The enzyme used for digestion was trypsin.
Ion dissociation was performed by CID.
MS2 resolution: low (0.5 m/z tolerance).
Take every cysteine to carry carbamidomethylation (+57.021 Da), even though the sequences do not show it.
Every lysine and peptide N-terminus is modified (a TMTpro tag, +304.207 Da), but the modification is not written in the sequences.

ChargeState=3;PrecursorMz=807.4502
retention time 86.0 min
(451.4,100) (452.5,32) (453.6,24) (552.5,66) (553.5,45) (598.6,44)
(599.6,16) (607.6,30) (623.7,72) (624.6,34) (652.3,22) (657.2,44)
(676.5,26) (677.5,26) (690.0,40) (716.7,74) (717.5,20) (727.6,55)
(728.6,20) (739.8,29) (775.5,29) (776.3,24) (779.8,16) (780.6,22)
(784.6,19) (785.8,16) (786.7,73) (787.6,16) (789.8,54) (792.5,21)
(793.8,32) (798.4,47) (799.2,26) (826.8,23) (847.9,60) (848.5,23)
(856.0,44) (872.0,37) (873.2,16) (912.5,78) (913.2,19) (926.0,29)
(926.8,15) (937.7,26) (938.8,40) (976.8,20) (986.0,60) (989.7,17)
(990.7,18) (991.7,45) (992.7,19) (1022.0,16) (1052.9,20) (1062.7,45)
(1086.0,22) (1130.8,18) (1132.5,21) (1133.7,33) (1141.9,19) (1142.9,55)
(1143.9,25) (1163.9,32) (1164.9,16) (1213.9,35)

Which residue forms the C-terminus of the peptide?
K = lysine.

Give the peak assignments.
451.4 (y1), 598.6 (y2), 727.6 (y3), 826.8 (y4), 989.7 (y5), 652.3 (b9(2+)), 716.7 (b10(2+)), 798.4 (b11(2+)), 847.9 (b12(2+)), 912.5 (b13(2+)), 976.8 (b14-H2O(2+)), 990.7 (a6), 452.5 (y1+i), 599.6 (y2+i), 728.6 (y3+i)

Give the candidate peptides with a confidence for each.
RLSEDLGVQEYVEFK
Match confidence: 0.98

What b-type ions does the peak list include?
b9, b10, b11, b12 and b13.

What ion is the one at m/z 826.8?
Peak m/z 826.8 -> y4: the last 4 residues (VEFK), charge 1+.